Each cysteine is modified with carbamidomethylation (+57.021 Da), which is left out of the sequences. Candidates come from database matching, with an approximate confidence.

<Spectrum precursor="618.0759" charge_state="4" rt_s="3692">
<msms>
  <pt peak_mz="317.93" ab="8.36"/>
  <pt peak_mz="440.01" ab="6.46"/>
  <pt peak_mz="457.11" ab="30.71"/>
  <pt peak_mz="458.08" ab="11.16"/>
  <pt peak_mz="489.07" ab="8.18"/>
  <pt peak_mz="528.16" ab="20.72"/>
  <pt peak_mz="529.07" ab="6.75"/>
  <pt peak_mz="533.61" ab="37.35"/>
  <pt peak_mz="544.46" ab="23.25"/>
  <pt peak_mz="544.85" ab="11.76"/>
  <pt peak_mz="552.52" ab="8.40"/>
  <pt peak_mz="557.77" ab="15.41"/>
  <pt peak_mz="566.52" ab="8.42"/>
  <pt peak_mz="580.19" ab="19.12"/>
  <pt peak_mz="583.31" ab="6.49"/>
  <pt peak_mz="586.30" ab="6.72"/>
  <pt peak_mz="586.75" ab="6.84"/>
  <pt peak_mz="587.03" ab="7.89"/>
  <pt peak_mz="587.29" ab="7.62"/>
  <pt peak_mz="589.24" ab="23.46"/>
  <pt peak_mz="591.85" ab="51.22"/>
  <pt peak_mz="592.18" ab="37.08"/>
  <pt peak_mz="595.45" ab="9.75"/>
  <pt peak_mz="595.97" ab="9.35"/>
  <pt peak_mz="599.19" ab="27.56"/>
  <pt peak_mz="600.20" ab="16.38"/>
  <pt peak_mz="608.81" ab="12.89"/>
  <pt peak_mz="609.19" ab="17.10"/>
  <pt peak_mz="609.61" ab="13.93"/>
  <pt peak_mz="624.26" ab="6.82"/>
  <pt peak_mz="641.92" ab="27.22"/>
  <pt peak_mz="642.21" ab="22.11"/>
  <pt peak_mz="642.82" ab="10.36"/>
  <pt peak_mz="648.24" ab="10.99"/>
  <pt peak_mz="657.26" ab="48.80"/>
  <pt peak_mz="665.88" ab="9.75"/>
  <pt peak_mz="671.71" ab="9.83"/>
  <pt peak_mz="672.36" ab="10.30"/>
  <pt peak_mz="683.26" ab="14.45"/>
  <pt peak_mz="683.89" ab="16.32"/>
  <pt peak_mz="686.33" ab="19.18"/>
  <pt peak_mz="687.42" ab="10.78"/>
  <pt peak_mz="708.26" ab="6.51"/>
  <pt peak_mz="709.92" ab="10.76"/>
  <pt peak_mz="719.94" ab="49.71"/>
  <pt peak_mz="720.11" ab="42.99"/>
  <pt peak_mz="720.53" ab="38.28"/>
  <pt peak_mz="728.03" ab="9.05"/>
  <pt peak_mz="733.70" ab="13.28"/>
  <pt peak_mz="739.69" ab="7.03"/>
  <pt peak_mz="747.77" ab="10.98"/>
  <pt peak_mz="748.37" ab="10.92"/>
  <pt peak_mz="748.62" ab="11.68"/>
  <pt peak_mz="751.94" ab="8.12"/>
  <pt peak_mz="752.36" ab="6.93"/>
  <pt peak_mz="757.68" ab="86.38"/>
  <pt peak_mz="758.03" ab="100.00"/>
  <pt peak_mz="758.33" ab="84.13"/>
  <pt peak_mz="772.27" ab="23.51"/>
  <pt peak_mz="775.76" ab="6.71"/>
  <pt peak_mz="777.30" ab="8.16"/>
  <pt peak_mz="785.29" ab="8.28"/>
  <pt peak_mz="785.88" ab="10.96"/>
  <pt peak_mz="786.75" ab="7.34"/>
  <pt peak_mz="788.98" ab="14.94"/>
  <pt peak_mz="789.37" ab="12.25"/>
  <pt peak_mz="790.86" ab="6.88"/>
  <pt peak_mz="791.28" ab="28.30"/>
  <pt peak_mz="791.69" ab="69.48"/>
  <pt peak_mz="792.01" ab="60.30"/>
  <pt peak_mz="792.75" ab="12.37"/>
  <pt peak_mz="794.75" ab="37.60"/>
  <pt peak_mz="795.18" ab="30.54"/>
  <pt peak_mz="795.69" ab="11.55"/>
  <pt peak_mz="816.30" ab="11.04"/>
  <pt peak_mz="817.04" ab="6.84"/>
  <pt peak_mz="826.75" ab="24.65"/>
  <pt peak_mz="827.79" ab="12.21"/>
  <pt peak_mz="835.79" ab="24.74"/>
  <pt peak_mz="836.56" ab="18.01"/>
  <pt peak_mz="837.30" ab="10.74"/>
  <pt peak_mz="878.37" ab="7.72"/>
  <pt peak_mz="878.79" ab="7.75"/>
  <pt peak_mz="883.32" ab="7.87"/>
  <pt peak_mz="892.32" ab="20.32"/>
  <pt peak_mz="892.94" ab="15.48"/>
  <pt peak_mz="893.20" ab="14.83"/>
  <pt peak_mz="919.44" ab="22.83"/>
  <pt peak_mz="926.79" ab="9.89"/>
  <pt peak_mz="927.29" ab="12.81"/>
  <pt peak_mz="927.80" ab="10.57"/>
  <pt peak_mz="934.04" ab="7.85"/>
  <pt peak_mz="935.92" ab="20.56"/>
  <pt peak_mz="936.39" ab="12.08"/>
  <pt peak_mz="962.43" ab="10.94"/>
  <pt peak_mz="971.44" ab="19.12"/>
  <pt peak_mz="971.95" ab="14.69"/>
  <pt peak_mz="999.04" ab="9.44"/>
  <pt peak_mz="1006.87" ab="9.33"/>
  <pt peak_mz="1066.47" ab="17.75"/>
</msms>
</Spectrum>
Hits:
* PTLYEAYHEIRPVTISAANAPR [confident, 99%]
Elemental formula: C111H173N31O33
Calculated monoisotopic mass: 2468.2812 Da
Explained intensity: 22%
Backbone bonds with an ion: 7 of 21
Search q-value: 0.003
Observed mass: 2468.274 Da
Fragment ions: 457.11 = y4, 458.08 = y4 13C, 528.16 = y5, 529.07 = y5 13C, 586.30 = b5-H2O, 599.19 = y6 or y16³⁺, 657.26 = b6-H2O, 686.33 = y7, 720.11 = y19³⁺, 758.03 = y20³⁺, 791.69 = y21³⁺, 935.92 = b16²⁺, 971.44 = b17²⁺

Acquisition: The sample is from Rhizobium cf. leguminosarum. Conditions of this sample: material: whole cell lysate; treatment: sulfoquinovose. The proteins had been digested by trypsin. The instrument in this experiment was LTQ Orbitrap Elite; ions were fragmented by CID. Fragment masses are of low resolution, good to about 0.5 m/z.